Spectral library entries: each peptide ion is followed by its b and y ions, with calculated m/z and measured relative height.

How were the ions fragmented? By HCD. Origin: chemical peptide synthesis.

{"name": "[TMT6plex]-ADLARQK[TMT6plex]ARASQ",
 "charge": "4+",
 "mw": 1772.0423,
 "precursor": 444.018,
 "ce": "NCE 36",
 "mzs": [453.279, 416.234, 529.318, 438.275, 509.304, 445.274, 378.732, 147.076, 301.207, 542.998, 600.355, 414.596, 491.621, 234.108, 532.284],
 "intensities": [100, 97, 22, 20, 19, 12, 8, 7, 7, 7, 7, 5, 5, 3, 3],
 "annotation": ["y10 3+", "b2", "b3", "b8 3+", "y7 2+", "y6 2+", "b5 2+", "y1", "b1", "b11 3+", "b4", "b7 3+", "y11 3+", "y2", "y5"]}

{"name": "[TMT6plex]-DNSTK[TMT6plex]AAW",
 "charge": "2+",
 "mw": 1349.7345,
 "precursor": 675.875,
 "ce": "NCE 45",
 "mzs": [345.197, 502.792, 459.240, 546.272, 647.320, 538.311, 704.429, 573.830, 892.509, 1006.552, 205.097, 805.477, 276.134],
 "intensities": [100, 37, 36, 34, 29, 25, 11, 10, 10, 9, 8, 7, 4],
 "annotation": ["b1", "b5 2+", "b2", "b3", "b4", "b6 2+", "y4", "b7 2+", "y6", "y7", "y1", "y5", "y2"]}

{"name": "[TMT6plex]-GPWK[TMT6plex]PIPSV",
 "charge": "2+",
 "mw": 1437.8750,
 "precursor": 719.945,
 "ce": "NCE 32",
 "mzs": [569.363, 464.294, 302.171, 661.405, 287.192, 512.821, 927.582, 1137.719, 512.308, 570.324, 205.118, 869.566, 1152.698, 576.853, 617.889],
 "intensities": [100, 24, 22, 9, 6, 6, 6, 6, 3, 3, 2, 2, 2, 1, 1],
 "annotation": ["b6 2+", "b4 2+", "y3", "b8 2+", "b1", "b5 2+", "b4", "b6", "y5", "b3", "y2", "y6", "y8", "y8 2+", "b7 2+"]}

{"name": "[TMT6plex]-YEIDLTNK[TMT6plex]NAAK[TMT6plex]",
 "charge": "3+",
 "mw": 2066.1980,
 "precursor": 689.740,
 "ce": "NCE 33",
 "mzs": [659.416, 750.387, 773.472, 837.993, 522.276, 718.414, 376.276, 393.234, 632.393, 716.930, 810.953, 447.313, 552.351, 775.435, 602.874, 846.472, 495.329, 518.350, 635.360, 863.471, 964.519],
 "intensities": [100, 54, 27, 26, 24, 20, 18, 18, 18, 18, 16, 15, 14, 13, 12, 12, 11, 10, 8, 6, 4],
 "annotation": ["y8 2+", "b4", "y10 2+", "y11 2+", "b2", "b8 2+", "y1", "b1", "y4", "y9 2+", "b10 2+", "y2", "y6 2+", "b9 2+", "y7 2+", "b11 2+", "y5 2+", "y3", "b3", "b5", "b6"]}

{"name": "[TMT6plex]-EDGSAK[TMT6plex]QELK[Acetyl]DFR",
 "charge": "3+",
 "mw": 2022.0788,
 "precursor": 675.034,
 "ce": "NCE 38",
 "mzs": [322.187, 851.457, 652.348, 474.240, 175.119, 775.430, 523.798, 708.890, 359.213, 587.827, 793.943, 924.991, 720.404, 618.293, 832.944, 977.505, 437.214, 531.261, 607.320, 689.330, 849.446, 667.885, 703.404],
 "intensities": [100, 41, 17, 16, 13, 12, 9, 7, 6, 5, 5, 5, 4, 3, 3, 3, 2, 2, 2, 2, 2, 1, 1],
 "annotation": ["y2", "b11 2+", "b8 2+", "b2", "y1", "y11 2+", "b6 2+", "b9 2+", "b1", "b7 2+", "b10 2+", "b12 2+", "y5", "b4", "y12 2+", "y7", "y3", "b3", "y4", "b5", "y6", "y8 2+", "y9 2+"]}

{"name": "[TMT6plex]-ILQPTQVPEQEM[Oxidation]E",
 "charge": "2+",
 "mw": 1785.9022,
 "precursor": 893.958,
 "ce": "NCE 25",
 "mzs": [778.292, 1009.624, 584.397, 910.556, 295.096, 877.361, 424.138, 456.338, 552.197, 1235.720, 782.497, 1203.520, 1363.778, 343.254, 1492.821, 148.060],
 "intensities": [100, 99, 30, 28, 17, 10, 7, 7, 6, 6, 5, 4, 4, 3, 3, 1],
 "annotation": ["y6", "b7", "b3", "b6", "y2", "y7", "y3", "b2", "y4", "b9", "b5", "y10", "b10", "b1", "b11", "y1"]}

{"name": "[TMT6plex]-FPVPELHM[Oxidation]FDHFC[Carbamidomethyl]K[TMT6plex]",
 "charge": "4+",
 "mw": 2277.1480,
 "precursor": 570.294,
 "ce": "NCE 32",
 "mzs": [573.360, 377.239, 536.306, 799.455, 683.815, 569.272, 615.286, 376.276, 853.405, 683.375, 456.213, 493.907, 912.539, 342.191, 740.357, 729.868, 525.303, 410.720, 541.768, 798.398, 474.291, 804.879, 532.601, 820.434, 598.820, 268.657, 1082.529, 468.234, 672.355, 935.461, 581.624, 634.646, 634.967, 951.466, 1049.598, 1229.564],
 "intensities": [100, 90, 68, 53, 43, 42, 37, 36, 35, 28, 26, 23, 22, 21, 20, 19, 15, 14, 13, 13, 10, 10, 9, 8, 6, 5, 5, 4, 3, 3, 2, 2, 2, 1, 1, 1],
 "annotation": ["b3", "b1", "y2", "b5", "y8 2+", "y11 3+", "y7 2+", "y1", "y11 2+", "y3", "y8 3+", "y9 3+", "b6", "y3 2+", "y9 2+", "b10 2+", "b7 2+", "y4 2+", "y6 2+", "b11 2+", "b2", "y10 2+", "b11 3+", "y4", "b8 2+", "y2 2+", "y6", "y5 2+", "b9 2+", "y5", "b12 3+", "y13 3+", "b13 3+", "y13 2+", "b7", "y7"]}

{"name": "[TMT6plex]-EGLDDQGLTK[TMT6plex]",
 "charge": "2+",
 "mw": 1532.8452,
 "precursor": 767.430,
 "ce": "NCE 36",
 "mzs": [759.372, 644.345, 775.488, 890.514, 376.276, 359.213, 477.323, 647.429, 1175.647, 1057.536, 529.318, 944.452, 1005.541, 416.234, 887.431, 590.407, 1158.584, 1118.625],
 "intensities": [100, 64, 60, 46, 42, 35, 34, 33, 27, 22, 20, 19, 18, 17, 17, 12, 12, 5],
 "annotation": ["b5", "b4", "y5", "y6", "y1", "b1", "y2", "y4", "y9", "b8", "b3", "b7", "y7", "b2", "b6", "y3", "b9", "y8"]}